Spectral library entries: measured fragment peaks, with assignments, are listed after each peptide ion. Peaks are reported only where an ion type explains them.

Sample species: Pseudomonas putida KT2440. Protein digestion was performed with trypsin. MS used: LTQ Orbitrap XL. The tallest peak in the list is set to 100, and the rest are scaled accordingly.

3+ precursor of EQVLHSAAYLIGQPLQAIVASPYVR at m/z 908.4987
1. picco 339.202: 53 [int(QPL)]
2. picco 410.239: 24 [int(PLQA)]
3. picco 534.300: 29 [y4]
4. picco 556.792: 13 [b10²⁺]
5. picco 621.332: 58 [y5]
6. picco 692.371: 70 [y6]
7. picco 791.436: 90 [y7]
8. picco 836.424: 15 [b8]
9. picco 904.518: 66 [y8]
10. picco 975.560: 65 [y9]
11. picco 999.488: 57 [b9]
12. picco 1103.609: 41 [y10]
13. picco 1112.572: 74 [b10]
14. picco 1225.645: 27 [b11]
15. picco 1313.749: 100 [y12]
16. picco 1410.730: 52 [b13]
Chance of being right: 0.99